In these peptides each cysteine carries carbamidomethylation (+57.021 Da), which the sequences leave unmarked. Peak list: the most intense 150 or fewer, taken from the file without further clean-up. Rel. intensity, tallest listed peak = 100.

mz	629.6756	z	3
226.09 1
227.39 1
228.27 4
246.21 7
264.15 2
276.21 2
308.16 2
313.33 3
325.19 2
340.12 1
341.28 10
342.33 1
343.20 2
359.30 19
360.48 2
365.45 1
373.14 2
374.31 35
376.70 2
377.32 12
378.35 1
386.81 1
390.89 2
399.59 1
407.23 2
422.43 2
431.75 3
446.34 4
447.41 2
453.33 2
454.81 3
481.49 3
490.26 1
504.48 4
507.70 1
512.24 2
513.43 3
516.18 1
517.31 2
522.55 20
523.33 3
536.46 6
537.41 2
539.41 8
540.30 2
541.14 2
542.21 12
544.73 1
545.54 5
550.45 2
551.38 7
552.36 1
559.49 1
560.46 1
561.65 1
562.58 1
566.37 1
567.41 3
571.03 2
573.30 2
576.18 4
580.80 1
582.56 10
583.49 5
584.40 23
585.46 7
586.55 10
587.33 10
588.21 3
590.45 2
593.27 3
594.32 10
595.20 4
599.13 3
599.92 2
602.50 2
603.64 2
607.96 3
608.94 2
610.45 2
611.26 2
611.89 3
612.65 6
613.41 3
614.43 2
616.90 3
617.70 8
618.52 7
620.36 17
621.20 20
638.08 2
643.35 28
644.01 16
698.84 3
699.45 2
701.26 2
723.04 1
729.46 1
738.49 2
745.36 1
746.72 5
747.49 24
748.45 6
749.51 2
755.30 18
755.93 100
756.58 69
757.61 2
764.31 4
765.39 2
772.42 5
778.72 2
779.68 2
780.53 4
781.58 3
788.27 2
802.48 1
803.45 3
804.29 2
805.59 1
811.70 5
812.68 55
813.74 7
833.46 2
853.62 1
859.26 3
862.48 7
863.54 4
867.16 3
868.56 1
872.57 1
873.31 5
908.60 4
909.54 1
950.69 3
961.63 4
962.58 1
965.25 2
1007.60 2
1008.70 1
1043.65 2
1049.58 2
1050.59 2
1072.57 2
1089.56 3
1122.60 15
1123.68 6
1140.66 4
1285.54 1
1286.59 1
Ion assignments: 313.33 [y2 +CK(+6)], 551.38 [y4 +TH], 747.49 [y6 +PV], 374.31 [y6^2], 862.48 [y7 +D], 961.63 [y8 +V], 481.49 [y8^2], 1089.56 [y9 +Q], 545.54 [y9^2], 643.35 [y11^2 +PV], 755.93 [y13^2 +PQ], 812.68 [y14^2 +L], 542.21 [y14^3], 264.15 [b2 +EK(+6)], 377.32 [b3 +L], 602.50 [b5 +PQ], 513.43 [b9^2], 1140.66 [b10 +D], 246.21 [b2-18], 359.30 [b3-18], 584.40 [b5-18], 780.53 [b7-18], 1122.60 [b10-18], 360.48 [b3-18 M+1], 378.35 [b3 M+1], 552.36 [y4 M+1], 748.45 [y6 M+1], 863.54 [y7 M+1], 962.58 [y8 M+1]
Likeliest peptide: EK(+6)LPQPVQVDPVTHCK(+6) [firm]
Precursor mass error: -3.9 ppm; Backbone bonds with an ion: 9 of 15; Taxon: Mus musculus; Observed mass: 1886.005 Da

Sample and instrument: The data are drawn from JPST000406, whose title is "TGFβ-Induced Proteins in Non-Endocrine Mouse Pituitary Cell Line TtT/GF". The sample is from Mus musculus. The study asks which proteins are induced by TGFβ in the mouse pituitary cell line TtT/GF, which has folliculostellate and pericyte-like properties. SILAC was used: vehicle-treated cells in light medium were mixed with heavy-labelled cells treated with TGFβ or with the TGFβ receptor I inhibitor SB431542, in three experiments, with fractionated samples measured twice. The sample: strain: TtT/GF; material: cultured cells; silac mix: vehicle (light) and TGFβ (heavy); fraction: fraction 15. Digestion protease: trypsin. Measured on LTQ Orbitrap. Fragment m/z values are accurate only to about 0.5.